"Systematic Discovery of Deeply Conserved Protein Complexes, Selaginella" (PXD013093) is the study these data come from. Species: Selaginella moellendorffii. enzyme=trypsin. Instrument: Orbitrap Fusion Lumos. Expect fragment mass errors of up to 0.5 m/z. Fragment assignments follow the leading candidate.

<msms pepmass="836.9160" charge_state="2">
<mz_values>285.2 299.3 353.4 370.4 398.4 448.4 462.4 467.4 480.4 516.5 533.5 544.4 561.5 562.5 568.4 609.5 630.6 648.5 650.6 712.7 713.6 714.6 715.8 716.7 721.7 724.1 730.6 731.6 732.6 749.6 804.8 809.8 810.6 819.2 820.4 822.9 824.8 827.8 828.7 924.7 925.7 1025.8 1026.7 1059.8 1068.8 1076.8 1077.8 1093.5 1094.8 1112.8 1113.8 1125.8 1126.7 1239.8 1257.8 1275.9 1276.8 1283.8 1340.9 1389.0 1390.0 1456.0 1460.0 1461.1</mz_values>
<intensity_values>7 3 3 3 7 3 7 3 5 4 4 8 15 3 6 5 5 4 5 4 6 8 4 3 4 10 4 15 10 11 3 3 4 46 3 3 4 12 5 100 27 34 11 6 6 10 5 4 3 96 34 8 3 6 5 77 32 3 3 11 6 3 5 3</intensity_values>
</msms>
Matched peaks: y5 609.5, y8 924.7, y9 1025.8, y10 1112.8, y11 1275.9, y12 1389.0, y13 1460.0, y13(2+) 730.6, b3 285.2, b4 398.4, b5 561.5, b6 648.5, b7 749.6, b12 1340.9, b13 1456.0, y7-17 810.6, y10-18 1094.8, y11-18 1257.8, b5-17 544.4, b6-18 630.6, b7-18 731.6, a4 370.4, a5 533.5, b5 M+1 562.5, y8 M+1 925.7, y9 M+1 1026.7, y10 M+1 1113.8, y11 M+1 1276.8, y12 M+1 1390.0, y13 M+1 1461.1
Best match: VNALYSTPSMYLDAK (99%)
Mods: none
Chemical formula: C75H117N17O24S
Calculated mass: 1671.8178 Da
Explained intensity: 72%
Observed mass: 1671.817 Da